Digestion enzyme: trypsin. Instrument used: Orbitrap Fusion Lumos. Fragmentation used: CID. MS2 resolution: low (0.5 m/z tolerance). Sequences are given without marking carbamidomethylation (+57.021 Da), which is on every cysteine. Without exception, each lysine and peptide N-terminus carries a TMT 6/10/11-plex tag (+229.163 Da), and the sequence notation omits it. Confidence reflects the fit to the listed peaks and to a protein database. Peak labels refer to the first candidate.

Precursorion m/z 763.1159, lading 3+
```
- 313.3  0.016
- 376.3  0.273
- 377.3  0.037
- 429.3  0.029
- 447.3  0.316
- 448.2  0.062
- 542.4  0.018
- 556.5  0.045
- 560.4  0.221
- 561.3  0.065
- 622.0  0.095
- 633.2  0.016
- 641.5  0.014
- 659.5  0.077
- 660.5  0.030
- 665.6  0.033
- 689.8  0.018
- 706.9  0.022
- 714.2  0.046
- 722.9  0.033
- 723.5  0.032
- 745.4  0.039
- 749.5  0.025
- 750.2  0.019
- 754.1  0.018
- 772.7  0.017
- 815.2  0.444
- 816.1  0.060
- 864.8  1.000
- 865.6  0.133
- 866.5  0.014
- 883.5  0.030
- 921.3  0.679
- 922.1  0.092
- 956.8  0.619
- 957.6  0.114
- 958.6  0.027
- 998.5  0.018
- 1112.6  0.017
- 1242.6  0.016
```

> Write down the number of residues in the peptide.
17 residues.

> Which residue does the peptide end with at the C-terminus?
Lysine (K)

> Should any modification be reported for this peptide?
None.

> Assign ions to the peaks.
376.3 y1 +K
447.3 y2 +A
560.4 y3 +L
659.5 y4 +V
883.5 b6
556.5 b8 2+ +DL
1242.6 b9 +M
622.0 b9 2+
665.6 b10 2+ +S
722.9 b11 2+ +D
815.2 b13 2+ +AL
921.3 b15 2+ +VL
956.8 b16 2+ +A
429.3 y2-H2O
749.5 b12-H2O 2+
864.8 y14 2+ or b14 2+
377.3 y1 M+1
448.2 y2 M+1
561.3 y3 M+1
660.5 y4 M+1

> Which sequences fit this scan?
TQTPLLDLMSDALVLAK [0.99]

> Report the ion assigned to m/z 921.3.
The ion b15 2+ accounts for m/z 921.3: the first 15 residues (TQTPLLDLMSDALVL), charge 2+.